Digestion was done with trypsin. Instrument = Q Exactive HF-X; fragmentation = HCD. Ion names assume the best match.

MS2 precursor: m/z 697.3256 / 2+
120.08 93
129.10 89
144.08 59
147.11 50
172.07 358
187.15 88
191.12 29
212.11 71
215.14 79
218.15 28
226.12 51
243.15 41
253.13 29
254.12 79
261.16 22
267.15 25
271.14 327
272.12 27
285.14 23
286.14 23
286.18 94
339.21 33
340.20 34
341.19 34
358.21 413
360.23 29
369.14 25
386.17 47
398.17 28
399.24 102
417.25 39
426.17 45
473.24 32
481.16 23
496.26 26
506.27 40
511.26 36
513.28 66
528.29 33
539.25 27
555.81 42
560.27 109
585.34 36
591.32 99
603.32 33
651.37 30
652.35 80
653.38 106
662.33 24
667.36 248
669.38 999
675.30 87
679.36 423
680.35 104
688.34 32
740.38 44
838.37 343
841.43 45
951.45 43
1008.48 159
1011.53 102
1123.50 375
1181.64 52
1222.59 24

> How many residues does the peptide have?
It has 13 residues.

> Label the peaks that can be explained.
147.11 (y1 +K), 261.16 (y2 +N), 358.21 (y3 +P), 473.24 (y4 +D), 560.27 (y5 +S), 675.30 (y6 +D), 838.37 (y7 +Y), 951.45 (y8 +I), 1008.48 (y9 +G), 1123.50 (y10 +D), 172.07 (b2 +NG), 271.14 (b3 +V), 386.17 (b4 +D), 129.10 (y1-H2O), 340.20 (y3-H2O), 341.19 (y3-NH3), 253.13 (b3-H2O), 254.12 (b3-NH3), 369.14 (b4-NH3), 426.17 (b5-NH3), 539.25 (b6-NH3), 144.08 (a2), 243.15 (a3), 212.11 (int(PN)), 286.14 (int(DGI)), 481.16 (int(YDSD))

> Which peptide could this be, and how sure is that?
1. NGVDGIYDSDPNK | firm, 99%

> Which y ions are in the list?
y1, y2, y3, y4, y5, y6, y7, y8, y9 and y10.

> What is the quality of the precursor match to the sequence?
Calculated m/z 697.3151 implies an error of +15.0 ppm.

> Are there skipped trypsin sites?
None were missed.

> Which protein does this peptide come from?
Uridylate kinase (pyrH, A0ABS7V3X4, Leuconostoc gelidum), residues 163 to 175; the same sequence is also encoded elsewhere (other genes: 1).